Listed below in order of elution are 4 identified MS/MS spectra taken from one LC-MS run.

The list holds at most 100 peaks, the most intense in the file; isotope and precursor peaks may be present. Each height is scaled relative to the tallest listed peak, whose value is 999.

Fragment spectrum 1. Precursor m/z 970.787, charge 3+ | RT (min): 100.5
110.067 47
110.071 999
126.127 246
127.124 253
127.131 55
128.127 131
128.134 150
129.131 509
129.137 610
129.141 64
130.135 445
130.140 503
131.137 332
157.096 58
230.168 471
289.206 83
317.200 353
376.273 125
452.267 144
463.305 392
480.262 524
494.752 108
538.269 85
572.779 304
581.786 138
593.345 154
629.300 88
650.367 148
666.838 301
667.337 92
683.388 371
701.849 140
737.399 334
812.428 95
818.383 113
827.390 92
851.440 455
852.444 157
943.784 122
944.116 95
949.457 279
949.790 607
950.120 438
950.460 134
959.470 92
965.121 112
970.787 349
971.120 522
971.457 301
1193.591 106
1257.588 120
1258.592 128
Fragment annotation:
mz,ion
110.071,imm H
129.137,reporter
949.790,precursor-64^3+ iso1
480.262,b2
971.120,precursor^3+ iso1
129.131,reporter
130.140,reporter
230.168,cleaved tag
851.440,b6
130.135,reporter
950.120,precursor-64^3+ iso2
463.305,y2
683.388,y4
317.200,b1
970.787,precursor^3+
737.399,b5
131.137,reporter
572.779,b9-18^2+
666.838,b11^2+
971.457,precursor^3+ iso2
949.457,precursor-64^3+
127.124,reporter
126.127,reporter
852.444,b6 iso1
593.345,b3
128.134,reporter
650.367,b4
452.267,a2
581.786,b9^2+
950.460,precursor-64^3+ iso3
128.127,reporter
1258.592,y9 iso1
376.273,y1
1257.588,y9
818.383,b14-18^2+
494.752,b7^2+
1193.591,y9-64
812.428,y5
667.337,b11^2+ iso1
827.390,b14^2+
959.470,y6
629.300,y9^2+
538.269,b8^2+
289.206,a1
129.141,reporter
127.131,reporter
Match: (tmt)-SYIGSNHSSLGSM(ox)SPSNM(ox)EGYSK(tmt) 0.99
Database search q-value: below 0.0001
Order not shown by the fragments: L10-G11, S12-S14, P15-N17, G20-Y21

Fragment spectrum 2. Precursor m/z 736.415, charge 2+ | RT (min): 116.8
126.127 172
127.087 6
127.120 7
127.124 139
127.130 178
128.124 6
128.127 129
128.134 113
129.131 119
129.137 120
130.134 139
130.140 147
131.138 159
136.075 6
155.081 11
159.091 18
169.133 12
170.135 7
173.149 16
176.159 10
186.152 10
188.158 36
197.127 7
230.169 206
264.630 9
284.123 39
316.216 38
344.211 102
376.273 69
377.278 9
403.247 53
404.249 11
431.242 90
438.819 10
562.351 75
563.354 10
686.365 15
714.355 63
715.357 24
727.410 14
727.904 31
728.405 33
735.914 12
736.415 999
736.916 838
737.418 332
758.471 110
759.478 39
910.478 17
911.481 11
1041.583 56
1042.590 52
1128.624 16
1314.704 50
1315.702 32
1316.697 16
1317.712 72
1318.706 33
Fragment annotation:
mz,ion
736.415,precursor^2+
736.916,precursor^2+ iso1
737.418,precursor^2+ iso2
230.169,cleaved tag
127.130,reporter
126.127,reporter
131.138,reporter
130.140,reporter
130.134,reporter
127.124,reporter
128.127,reporter
129.137,reporter
129.131,reporter
128.134,reporter
758.471,y4
344.211,b1
431.242,b2
562.351,y2
376.273,y1
714.355,b5
1041.583,y7
403.247,a2
1042.590,y7 iso1
284.123,internal-PGE
759.478,y4 iso1
316.216,a1
728.405,precursor-17^2+ iso1
727.904,precursor-17^2+
715.357,b5 iso1
159.091,imm W
910.478,b7
1128.624,y8
686.365,a5
727.410,precursor-18^2+
169.133,internal-PV-28
155.081,internal-PG
911.481,b7 iso1
404.249,a2 iso1
563.354,y2 iso1
377.278,y1 iso1
197.127,internal-PV
127.120,reporter
128.124,reporter
127.087,internal-PG-28
Match: (tmt)-NSPGEPVWK(tmt) 0.99
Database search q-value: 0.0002
Order not shown by the fragments: P3-E5, P6-V7

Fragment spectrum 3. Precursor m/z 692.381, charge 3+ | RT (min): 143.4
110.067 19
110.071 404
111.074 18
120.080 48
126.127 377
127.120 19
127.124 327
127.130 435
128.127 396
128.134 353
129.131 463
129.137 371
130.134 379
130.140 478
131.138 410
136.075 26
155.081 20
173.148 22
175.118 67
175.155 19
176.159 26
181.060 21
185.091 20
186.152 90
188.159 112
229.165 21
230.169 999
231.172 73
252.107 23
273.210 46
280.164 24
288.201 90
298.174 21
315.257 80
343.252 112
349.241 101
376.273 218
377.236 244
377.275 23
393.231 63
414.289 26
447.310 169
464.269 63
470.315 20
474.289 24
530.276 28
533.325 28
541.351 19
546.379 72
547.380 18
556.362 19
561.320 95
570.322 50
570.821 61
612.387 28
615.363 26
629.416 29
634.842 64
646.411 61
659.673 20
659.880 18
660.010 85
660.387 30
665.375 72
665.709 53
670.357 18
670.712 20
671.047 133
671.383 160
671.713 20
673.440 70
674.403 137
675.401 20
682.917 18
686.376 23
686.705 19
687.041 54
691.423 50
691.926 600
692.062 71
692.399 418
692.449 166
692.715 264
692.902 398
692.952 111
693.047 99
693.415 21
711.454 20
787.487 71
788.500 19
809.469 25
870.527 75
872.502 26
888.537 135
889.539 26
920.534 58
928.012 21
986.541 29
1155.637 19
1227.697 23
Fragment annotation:
mz,ion
230.169,cleaved tag
130.140,reporter
129.131,reporter
127.130,reporter
131.138,reporter
110.071,imm H
128.127,reporter
130.134,reporter
126.127,reporter
129.137,reporter
128.134,reporter
127.124,reporter
377.236,b1
376.273,y1
447.310,y2
671.383,precursor-64^3+ iso1
674.403,b4
888.537,b6
671.047,precursor-64^3+
349.241,a1
561.320,b3
870.527,b6-18
231.172,cleaved tag iso1
546.379,y3
787.487,b5
634.842,b9^2+
646.411,a4
570.821,b8^2+ iso1
570.322,b8^2+
120.080,imm F
986.541,y7-64
629.416,y4-64
533.325,a3
889.539,b6 iso1
872.502,y6-64
280.164,internal-PSL-18
474.289,b2
377.275,y1 iso1
686.376,precursor-18^3+
298.174,internal-PSL
675.401,y4-18
671.713,precursor-64^3+ iso2
686.705,precursor-18^3+ iso1
127.120,reporter
111.074,imm H iso1
547.380,y3 iso1
Match: (tmt)-FPSLLTHNENM(ox)VAK(tmt) 0.99
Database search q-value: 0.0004
Order not shown by the fragments: H7-N8, N10-M11

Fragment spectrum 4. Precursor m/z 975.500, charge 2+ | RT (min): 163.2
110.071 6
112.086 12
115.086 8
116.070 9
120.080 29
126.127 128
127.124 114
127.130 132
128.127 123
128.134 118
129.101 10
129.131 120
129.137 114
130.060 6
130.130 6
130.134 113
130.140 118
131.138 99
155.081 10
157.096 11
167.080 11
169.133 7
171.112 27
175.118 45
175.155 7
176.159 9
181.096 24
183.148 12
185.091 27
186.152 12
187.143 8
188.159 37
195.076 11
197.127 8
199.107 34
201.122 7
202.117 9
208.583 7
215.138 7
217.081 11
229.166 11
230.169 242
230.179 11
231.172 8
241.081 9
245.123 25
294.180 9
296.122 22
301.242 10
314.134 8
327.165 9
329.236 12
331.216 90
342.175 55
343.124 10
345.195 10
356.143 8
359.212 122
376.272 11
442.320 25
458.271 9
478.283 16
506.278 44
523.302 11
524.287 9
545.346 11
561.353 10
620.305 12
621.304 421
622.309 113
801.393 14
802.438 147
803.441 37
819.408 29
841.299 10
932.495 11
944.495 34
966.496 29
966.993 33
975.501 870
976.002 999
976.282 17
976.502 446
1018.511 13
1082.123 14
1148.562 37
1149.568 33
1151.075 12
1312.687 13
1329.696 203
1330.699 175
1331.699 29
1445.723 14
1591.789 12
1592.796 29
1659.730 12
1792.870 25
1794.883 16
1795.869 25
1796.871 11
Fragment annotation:
mz,ion
976.002,precursor^2+ iso1
975.501,precursor^2+
976.502,precursor^2+ iso2
621.304,b3
230.169,cleaved tag
1329.696,y13
1330.699,y13 iso1
802.438,y8
127.130,reporter
126.127,reporter
128.127,reporter
359.212,b1
129.131,reporter
128.134,reporter
130.140,reporter
127.124,reporter
129.137,reporter
130.134,reporter
622.309,b3 iso1
131.138,reporter
331.216,a1
342.175,y3-17
175.118,y1
506.278,b2
1148.562,b8
803.441,y8 iso1
199.107,internal-PT
966.993,precursor-18^2+ iso1
1149.568,b8 iso1
1331.699,y13 iso2
966.496,precursor-18^2+
120.080,imm F
819.408,b5
171.112,internal-PT-28
185.091,internal-PS
245.123,y2-17
181.096,internal-PT-18
296.122,internal-DPT-18
478.283,a2
801.393,b5-18
1018.511,y10
1591.789,b13
112.086,imm R-17
217.081,internal-TD
167.080,internal-PS-18
932.495,b6
157.096,internal-PS-28
458.271,y4
187.143,internal-TI-28
231.172,cleaved tag iso1
314.134,internal-DPT
197.127,internal-VP
215.138,internal-TI
201.122,internal-SL
169.133,internal-VP-28
130.130,reporter
Match: (tmt)-EFDPTITDGSLSVPSR 0.99
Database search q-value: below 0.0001
Order not shown by the fragments: P4-T5, T7-D8, G9-S12, P14-S15

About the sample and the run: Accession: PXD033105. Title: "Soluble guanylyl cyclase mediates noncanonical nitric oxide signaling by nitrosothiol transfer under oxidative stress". The study covers Mus musculus and Rattus norvegicus. Proteins were digested with trypsin. These spectra were measured on Q Exactive HF.